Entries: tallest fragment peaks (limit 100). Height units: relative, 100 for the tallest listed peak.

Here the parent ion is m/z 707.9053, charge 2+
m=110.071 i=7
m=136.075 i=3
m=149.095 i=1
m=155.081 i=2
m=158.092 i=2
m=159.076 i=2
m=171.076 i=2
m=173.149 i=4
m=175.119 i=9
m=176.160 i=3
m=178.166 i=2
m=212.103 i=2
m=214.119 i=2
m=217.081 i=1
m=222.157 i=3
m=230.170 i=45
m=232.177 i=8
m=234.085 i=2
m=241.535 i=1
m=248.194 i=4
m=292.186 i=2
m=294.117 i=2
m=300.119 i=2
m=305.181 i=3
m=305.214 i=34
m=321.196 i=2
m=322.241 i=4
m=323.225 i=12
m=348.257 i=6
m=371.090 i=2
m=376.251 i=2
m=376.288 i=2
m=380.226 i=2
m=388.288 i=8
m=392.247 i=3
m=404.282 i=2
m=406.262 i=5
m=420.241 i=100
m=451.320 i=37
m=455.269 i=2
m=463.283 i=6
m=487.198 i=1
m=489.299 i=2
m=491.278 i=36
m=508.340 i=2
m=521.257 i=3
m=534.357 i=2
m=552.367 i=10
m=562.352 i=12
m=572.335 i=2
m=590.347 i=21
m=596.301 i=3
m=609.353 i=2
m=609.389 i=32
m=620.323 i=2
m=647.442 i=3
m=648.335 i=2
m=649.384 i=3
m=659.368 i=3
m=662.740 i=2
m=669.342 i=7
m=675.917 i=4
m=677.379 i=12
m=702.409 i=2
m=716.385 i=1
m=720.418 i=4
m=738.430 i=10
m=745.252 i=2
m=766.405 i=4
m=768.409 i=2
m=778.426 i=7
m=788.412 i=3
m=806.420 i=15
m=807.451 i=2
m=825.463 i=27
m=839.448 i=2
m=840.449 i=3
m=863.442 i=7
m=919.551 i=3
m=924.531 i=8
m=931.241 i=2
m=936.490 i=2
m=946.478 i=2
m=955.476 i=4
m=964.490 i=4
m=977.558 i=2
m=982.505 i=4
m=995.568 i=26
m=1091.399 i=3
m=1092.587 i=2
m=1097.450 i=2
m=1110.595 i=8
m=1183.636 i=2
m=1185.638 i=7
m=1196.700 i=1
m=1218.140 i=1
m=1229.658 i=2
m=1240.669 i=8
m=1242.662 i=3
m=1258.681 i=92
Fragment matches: tag ion 305.214 | a1+ 392.247 | b1+ 420.241 | y1+ 451.320 | a2+ 463.283 | b2+ 491.278 | y3+ 609.389 | a5+ 778.426 | b5-H2O+ 788.412 | b5+ 806.420 | y6+ 924.531 | a7+ 936.490 | b7-H2O+ 946.478 | b7+ 964.490 | y7-H2O+ 977.558 | y7+ 995.568
Sequences that fit: {"(tmtpro)-DALSDSAK(tmtpro)": "fair"}

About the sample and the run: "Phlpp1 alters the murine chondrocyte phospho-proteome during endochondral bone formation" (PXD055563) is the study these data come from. Sample source (organism): Mus musculus. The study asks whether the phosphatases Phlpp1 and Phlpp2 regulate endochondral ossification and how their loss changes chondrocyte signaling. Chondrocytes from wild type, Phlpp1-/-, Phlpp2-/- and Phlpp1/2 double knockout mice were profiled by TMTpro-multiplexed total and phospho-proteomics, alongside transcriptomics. Sample conditions: material: chondrocytes; extract: total protein (unenriched); fraction: 07. The proteins were cleaved with trypsin. Instrument = Orbitrap Fusion Lumos.